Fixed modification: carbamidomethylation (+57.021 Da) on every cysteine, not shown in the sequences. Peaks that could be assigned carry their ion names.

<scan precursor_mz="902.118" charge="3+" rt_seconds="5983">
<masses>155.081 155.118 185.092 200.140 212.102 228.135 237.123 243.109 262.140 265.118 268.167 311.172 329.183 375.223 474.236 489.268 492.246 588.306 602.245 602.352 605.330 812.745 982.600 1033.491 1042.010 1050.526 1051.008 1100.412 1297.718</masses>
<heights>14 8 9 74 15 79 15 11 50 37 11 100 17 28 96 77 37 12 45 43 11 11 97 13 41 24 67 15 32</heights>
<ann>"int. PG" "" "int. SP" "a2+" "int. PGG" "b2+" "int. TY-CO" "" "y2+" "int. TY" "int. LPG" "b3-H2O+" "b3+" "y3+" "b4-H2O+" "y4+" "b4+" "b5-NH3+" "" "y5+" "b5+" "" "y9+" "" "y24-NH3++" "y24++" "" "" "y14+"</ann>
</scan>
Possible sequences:
1. NITYLPGGTSSDGGSGGGGSPGLLLNIDK - probable
PTMs: none
Molecular formula: C115H186N32O43
Calculated monoisotopic mass: 2703.3352 Da
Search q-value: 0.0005
Observed mass: 2703.332 Da

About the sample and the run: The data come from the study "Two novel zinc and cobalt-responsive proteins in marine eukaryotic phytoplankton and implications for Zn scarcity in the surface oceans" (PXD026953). Experimental condition: organism: Thalassiosira pseudonana; strain: CCMP1335; material: whole cells; treatment: cobalt added (no zinc); time: log phase; medium: EDTA-buffered trace metal seawater medium. Digestion of the proteins employed trypsin. Which instrument? Q Exactive.